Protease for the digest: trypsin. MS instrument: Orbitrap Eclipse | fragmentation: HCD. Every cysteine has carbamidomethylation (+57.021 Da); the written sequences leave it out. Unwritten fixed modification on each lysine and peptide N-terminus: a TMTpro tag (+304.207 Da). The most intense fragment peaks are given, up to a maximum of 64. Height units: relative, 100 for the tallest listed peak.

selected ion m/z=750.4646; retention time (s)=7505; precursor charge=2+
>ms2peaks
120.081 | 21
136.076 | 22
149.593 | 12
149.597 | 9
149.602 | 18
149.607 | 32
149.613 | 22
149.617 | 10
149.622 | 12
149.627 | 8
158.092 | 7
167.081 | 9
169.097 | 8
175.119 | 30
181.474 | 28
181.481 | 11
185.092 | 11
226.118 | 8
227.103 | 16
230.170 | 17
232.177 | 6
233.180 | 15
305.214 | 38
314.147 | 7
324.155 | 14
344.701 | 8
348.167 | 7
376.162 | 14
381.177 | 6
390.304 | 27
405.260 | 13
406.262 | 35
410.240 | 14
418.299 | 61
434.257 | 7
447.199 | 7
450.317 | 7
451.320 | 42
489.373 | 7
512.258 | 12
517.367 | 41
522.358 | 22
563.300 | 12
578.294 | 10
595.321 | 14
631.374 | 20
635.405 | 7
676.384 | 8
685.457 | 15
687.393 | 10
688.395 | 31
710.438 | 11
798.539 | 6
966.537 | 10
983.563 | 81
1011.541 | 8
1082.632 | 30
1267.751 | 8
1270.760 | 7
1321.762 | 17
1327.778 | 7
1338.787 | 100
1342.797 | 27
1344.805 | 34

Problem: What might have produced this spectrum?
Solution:
- LVPALQNAITR (confidence 0.99)

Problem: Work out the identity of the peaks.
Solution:
  175.119 y1
  983.563 y9
  1082.632 y10
  418.299 b1
  517.367 b2
  685.457 b4
  798.539 b5
  158.092 y1-NH3
  966.537 y9-NH3
  390.304 a1
  489.373 a2
  314.147 int(QNA)
  410.240 int(PALQ)
  595.321 int(PALQNA)
  305.214 whole tag
Looks chimeric with: TPQGPPEIYSDTQFPSLQSTAK/4 at m/z 750.90, with y1 451.320, y2 522.358, b3 631.374, b4 688.395, y4 710.438, b7 1011.541